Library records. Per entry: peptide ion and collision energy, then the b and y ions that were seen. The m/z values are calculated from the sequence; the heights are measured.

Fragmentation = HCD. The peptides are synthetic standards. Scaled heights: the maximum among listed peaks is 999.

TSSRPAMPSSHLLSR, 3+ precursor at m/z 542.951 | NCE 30
'175.119' '250' = y1+, '189.087' '120' = b2+, '262.151' '60' = y2+, '313.193' '440' = y5++, '356.709' '190' = y6++,
'366.179' '70' = b7++, '375.235' '470' = y3+, '400.225' '40' = y7++, '414.705' '40' = b8++, '432.220' '140' = b4+,
'448.751' '909' = y8++, '458.221' '260' = b9++, '488.319' '699' = y4+, '570.267' '280' = b11++, '598.316' '40' = y11++,
'600.310' '529' = b6+, '625.378' '370' = y5+, '626.809' '150' = b12++, '683.351' '40' = b13++, '712.410' '280' = y6+,
'719.883' '270' = y13++, '731.350' '999' = b7+, '763.399' '170' = y14++, '799.442' '250' = y7+, '896.495' '539' = y8+,
'1002.467' '350' = b10+

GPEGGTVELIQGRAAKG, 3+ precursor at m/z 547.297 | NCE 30
'155.081' '480' = b2+, '204.134' '100' = y2+, '275.171' '20' = y3+, '280.169' '10' = y6++, '284.124' '240' = b3+,
'341.146' '60' = b4+, '344.198' '40' = y7++, '346.208' '20' = y4+, '400.741' '70' = y8++, '457.283' '80' = y9++,
'499.215' '20' = b6+, '502.310' '20' = y5+, '521.804' '150' = y10++, '559.331' '230' = y6+, '571.338' '160' = y11++,
'598.283' '10' = b7+, '621.862' '130' = y12++, '650.373' '260' = y13++, '678.883' '999' = y14++, '687.390' '410' = y7+,
'727.326' '70' = b8+, '743.405' '739' = y15++, '800.474' '200' = y8+, '840.410' '60' = b9+, '913.558' '110' = y9+,
'1042.600' '120' = y10+, '1141.669' '20' = y11+

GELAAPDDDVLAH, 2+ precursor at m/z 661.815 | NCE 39
'156.077' '869' = y1+, '187.071' '999' = b2+, '227.114' '519' = y2+, '300.155' '799' = b3+, '340.198' '350' = y3+,
'371.193' '190' = b4+, '439.266' '110' = y4+, '441.204' '190' = y8++, '442.230' '20' = b5+, '512.241' '10' = y10++,
'554.293' '60' = y5+, '669.320' '90' = y6+, '784.347' '80' = y7+, '881.400' '210' = y8+, '952.437' '60' = y9+,
'1023.474' '30' = y10+

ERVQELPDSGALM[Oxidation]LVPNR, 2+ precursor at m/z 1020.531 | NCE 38
'175.119' '370' = y1+, '286.151' '80' = b2+, '289.162' '50' = y2+, '386.215' '519' = y3+, '485.283' '200' = y4+,
'513.278' '50' = b4+, '591.791' '160' = b11++, '598.367' '70' = y5+, '642.321' '400' = b5+, '643.332' '50' = y12++,
'755.405' '310' = b6+, '967.484' '999' = b8+, '1073.577' '50' = y10+, '1182.575' '210' = b11+, '1295.659' '100' = b12+

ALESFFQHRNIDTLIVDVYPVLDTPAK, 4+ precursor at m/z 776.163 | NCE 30
'147.113' '33' = y1+, '185.128' '22' = b2+, '314.171' '22' = b3+, '315.203' '133' = y3+, '416.250' '122' = y4+,
'420.745' '444' = y8++, '502.277' '78' = y9++, '531.277' '78' = y5+, '644.361' '233' = y6+, '672.346' '33' = b11++,
'729.860' '89' = b12++, '743.430' '133' = y7+, '780.384' '178' = b13++, '822.466' '33' = y15++, '836.926' '466' = b14++,
'840.483' '943' = y8+, '879.980' '44' = y16++, '893.468' '400' = b15++, '943.002' '122' = b16++, '960.457' '22' = b8+,
'1000.515' '999' = b17++, '1003.546' '111' = y9+, '1050.050' '200' = b18++, '1102.614' '22' = y10+, '1116.558' '22' = b9+,
'1131.581' '55' = b19++, '1217.641' '22' = y11+